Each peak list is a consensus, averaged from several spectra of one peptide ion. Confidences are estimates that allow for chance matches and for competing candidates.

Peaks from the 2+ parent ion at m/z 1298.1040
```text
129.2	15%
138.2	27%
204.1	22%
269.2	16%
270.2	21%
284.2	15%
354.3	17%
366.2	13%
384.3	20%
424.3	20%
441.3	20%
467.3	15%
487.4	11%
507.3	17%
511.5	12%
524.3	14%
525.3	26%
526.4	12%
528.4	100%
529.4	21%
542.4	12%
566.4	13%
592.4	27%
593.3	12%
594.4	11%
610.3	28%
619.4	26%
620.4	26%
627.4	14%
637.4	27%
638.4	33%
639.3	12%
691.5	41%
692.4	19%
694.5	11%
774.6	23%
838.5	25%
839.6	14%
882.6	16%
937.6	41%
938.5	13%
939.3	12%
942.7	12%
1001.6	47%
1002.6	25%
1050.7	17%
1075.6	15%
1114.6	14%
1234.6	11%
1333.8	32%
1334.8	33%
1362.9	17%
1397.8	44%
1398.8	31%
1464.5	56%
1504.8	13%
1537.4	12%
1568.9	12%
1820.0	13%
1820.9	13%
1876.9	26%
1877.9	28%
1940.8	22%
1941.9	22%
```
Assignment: GPDGNTIGPSMGNPWIYM(+15.99)YPNGLK - 0.99
PTMs: oxidation on M18
Chemical formula: C116H171N29O35S2
Theoretical neutral mass: 2594.1934 Da
Intensity explained: 51%
Fragment assignments: y1-18 129.2; b3 270.2; b5-17 424.3; b5 441.3; b6-18 524.3; b6-17 525.3; b6-17 isotope 526.4; y5 528.4; y5 isotope 529.4; b6 542.4; a7 627.4; b7-18 637.4; b7-17 638.4; b7-17 isotope 639.3; y6 691.5; y6 isotope 692.4; b8-18 694.5; y7 838.5; y7 isotope 839.6; y16^2 942.7; y8 1001.6; y8 isotope 1002.6; y9 1114.6; y11 1397.8; y11 isotope 1398.8; y13 1568.9; a18 1876.9; y17 1940.8; y17 isotope 1941.9

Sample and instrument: Sample species: Zea mays. The experiment used HCD for fragmentation. Fragment tolerance: 0.5 m/z.